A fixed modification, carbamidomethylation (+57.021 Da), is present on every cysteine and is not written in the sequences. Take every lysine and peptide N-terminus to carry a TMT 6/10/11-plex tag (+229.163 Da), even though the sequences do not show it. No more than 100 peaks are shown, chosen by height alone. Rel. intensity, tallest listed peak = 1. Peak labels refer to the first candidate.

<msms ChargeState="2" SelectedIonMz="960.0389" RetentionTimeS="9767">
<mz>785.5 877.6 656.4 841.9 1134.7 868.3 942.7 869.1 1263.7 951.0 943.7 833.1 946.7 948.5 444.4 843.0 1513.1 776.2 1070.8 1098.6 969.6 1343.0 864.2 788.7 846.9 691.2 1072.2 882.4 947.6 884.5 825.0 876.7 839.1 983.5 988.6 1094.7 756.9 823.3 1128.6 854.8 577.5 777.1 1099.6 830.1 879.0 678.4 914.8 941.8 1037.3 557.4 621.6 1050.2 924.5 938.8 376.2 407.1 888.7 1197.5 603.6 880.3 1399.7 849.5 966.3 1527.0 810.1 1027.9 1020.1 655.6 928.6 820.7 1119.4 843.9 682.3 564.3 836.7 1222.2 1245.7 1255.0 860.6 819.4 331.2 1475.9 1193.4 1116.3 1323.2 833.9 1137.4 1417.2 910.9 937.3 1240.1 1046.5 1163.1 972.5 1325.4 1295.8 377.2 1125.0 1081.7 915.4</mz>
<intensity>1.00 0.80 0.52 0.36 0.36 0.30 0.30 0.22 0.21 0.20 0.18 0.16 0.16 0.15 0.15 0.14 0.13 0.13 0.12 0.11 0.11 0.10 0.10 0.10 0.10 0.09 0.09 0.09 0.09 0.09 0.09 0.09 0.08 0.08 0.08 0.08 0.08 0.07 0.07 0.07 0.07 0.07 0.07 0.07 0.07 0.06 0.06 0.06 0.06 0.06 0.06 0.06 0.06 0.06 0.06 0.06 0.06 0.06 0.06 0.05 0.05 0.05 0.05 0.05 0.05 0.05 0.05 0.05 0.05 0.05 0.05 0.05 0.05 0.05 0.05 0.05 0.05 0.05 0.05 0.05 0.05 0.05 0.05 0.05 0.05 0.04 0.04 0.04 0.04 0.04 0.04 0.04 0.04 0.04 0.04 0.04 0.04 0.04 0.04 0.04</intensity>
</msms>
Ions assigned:
m/z 577.5: y6
m/z 678.4: y7
m/z 849.5: y9
m/z 1134.7: y12
m/z 1263.7: y13
m/z 1475.9: y15
m/z 331.2: b1
m/z 444.4: b2
m/z 557.4: b3
m/z 656.4: b4
m/z 785.5: b5
m/z 1070.8: b8
m/z 1513.1: b13
m/z 1245.7: y13-H2O
m/z 951.0: p-H2O++
Potential peptides:
* TILVEPTSGNTGIGLAF, probability 99%
Formula: C84[13C]4H144N19[15N]O27 | Error: +0.9 ppm | Cleavages seen: 9 of 16 | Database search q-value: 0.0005 | Organism: Paratrimastix pyriformis

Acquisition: Sample: Paratrimastix pyriformis. The sample: material: cells; tmt channels: differential centrifugation subcellular fractions (LOPIT). Protease for the digest: trypsin. Note that the data were acquired on Orbitrap Fusion with CID fragmentation. Low-resolution MS/MS; allow 0.5 m/z on fragment masses.